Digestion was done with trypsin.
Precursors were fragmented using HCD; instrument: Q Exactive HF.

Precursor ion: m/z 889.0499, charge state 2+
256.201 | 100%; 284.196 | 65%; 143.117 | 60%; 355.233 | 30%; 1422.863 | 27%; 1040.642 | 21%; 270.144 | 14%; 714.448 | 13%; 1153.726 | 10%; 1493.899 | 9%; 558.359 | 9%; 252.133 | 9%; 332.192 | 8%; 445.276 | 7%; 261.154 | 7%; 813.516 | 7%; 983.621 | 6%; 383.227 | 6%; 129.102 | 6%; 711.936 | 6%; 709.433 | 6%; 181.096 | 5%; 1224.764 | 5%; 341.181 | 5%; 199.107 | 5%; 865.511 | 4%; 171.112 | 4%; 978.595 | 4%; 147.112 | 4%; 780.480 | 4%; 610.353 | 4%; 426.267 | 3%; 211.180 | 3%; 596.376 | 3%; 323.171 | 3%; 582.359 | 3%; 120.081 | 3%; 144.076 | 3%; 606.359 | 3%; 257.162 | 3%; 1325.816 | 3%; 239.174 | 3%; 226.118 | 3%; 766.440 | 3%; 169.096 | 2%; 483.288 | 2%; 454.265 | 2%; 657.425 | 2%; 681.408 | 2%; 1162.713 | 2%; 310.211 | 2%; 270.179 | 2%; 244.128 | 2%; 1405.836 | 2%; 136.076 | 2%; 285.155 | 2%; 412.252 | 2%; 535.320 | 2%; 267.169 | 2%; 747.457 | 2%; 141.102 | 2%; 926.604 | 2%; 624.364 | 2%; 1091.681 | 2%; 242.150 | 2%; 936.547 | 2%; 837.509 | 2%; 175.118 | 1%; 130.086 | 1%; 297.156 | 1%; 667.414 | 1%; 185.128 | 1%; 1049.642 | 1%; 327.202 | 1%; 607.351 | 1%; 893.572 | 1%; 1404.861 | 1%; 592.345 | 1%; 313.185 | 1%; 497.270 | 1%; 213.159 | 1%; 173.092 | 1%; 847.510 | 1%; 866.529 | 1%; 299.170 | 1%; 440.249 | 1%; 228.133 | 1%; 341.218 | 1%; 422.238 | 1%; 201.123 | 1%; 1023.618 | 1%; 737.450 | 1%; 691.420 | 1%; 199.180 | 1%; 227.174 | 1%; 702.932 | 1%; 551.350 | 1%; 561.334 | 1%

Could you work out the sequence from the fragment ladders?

The precursor has m/z 889.0499 and charge 2+, which gives a neutral mass of 1776.085 Da.

y ladder (C-terminus first), start = water + proton (19.018):
y1 147.112: +128.094 = K
y2 261.154: +114.042 = N
y3 332.192: +71.038 = A
y4 445.276: +113.084 = L/I
y5 558.359: +113.083 = L/I
y6 657.425: +99.066 = V
y7 714.448: +57.023 = G
y8 813.516: +99.068 = V
y9 926.604: +113.088 = L/I
y10 983.621: +57.017 = G
y11 1040.642: +57.021 = G
y12 1153.726: +113.084 = L/I
y13 1224.764: +71.038 = A
y14 1325.816: +101.052 = T
y15 1422.863: +97.047 = P
y16 1493.899: +71.036 = A
End of the y ladder to MH+: 283.19 = a stretch that the mass alone does not identify

From the N-terminus, the b series, with one proton (1.007) as its origin:
b1 171.112: +170.105 = L/I with the terminal +57.02
b2 284.196: +113.084 = L/I
b3 355.233: +71.037 = A
b? 624.364: +269.131 = a stretch that the mass alone does not identify
b? 737.450: +113.086 = L/I

It matches (+57.02)-LLAPTALGGLVGVLLANK, which is 1776.087 Da by calculation. The masses do not tell L from I, so that choice is not read from the ladders.

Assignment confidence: 0.85
Fragment annotation: 147.112: y1+ +K; 261.154: y2+ +N; 332.192: y3+ +A; 445.276: y4+ +L; 558.359: y5+ +L; 657.425: y6+ +V; 714.448: y7+ +G; 813.516: y8+ +V; 926.604: y9+ +L; 983.621: y10+ +G; 1040.642: y11+ +G; 1153.726: y12+ +L; 1224.764: y13+ +A; 1325.816: y14+ +T; 1422.863: y15+ +P; 711.936: y15++; 1493.899: y16+ +A; 747.457: y16++; 171.112: b1+ +(+57.02)-L; 284.196: b2+ +L; 355.233: b3+ +A; 624.364: b6+ +PTA; 737.450: b7+ +L; 129.102: y1-H2O+; 130.086: y1-NH3+; 244.128: y2-NH3+; 1023.618: y11-NH3+; 1404.861: y15-H2O+; 1405.836: y15-NH3+; 702.932: y15-H2O++; 535.320: b5-H2O+; 606.359: b6-H2O+; 143.117: a1+; 256.201: a2+; 596.376: a6+; 141.102: internal AP-CO; 169.096: internal AP; 173.092: internal TA; 181.096: internal PT-H2O; 185.128: internal LA; 199.107: internal PT; 199.180: internal LL-CO; 213.159: internal LV; 227.174: internal LL; 228.133: internal LGG; 242.150: internal ALG; 252.133: internal APT-H2O; 270.144: internal APT; 270.179: internal GLV; 299.170: internal LAN; 327.202: internal GGLV; 341.181: internal APTA; 341.218: internal LGGL; 383.227: internal LAPT; 412.252: internal LLAN; 440.249: internal PTALG; 497.270: internal PTALGG